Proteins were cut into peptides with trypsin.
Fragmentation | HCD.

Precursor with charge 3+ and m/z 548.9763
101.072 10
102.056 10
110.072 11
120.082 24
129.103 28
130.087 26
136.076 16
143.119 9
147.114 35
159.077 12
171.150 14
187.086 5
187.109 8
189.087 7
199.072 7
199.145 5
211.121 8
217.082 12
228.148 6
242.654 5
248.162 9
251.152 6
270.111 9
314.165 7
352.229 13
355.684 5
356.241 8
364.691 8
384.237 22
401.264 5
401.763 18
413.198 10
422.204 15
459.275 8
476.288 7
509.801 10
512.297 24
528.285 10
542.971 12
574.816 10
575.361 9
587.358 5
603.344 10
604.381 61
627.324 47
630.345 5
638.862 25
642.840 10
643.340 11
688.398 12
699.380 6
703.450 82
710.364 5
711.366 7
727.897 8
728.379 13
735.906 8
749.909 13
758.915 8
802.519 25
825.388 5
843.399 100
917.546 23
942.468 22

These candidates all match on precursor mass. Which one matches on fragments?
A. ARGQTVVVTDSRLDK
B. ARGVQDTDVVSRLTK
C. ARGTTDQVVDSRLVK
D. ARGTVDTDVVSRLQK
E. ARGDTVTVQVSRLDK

B fits best. b and y ions matched in the spectrum: 3 for A, 23 for B, 4 for C, 4 for D and 3 for E.

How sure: 99%
Marked peaks:
immonium Q	101.072
y1-18	129.103
y1-17	130.087
y1	147.114
int(VV-28)	171.150
int(VS)	187.109
int(DT-28)	189.087
int(DT-18)	199.072
int(VV)	199.145
b2-17	211.121
int(DT)	217.082
b2	228.148
y2	248.162
b6^2	314.165
y6^2	352.229
b7-18^2	355.684
a4	356.241
b7^2	364.691
b4	384.237
y7^2	401.763
b8-18^2	413.198
b8^2	422.204
y8^2	459.275
y9^2	509.801
b5	512.297
p-18^3	542.971
y5-17	587.358
y5	604.381
b6	627.324
b12^2	642.840
b12^2 13C	643.340
b13^2	699.380
y6	703.450
b7-18	710.364
b7	728.379
b14^2	749.909
y7	802.519
b8-18	825.388
b8	843.399
y8	917.546
b9	942.468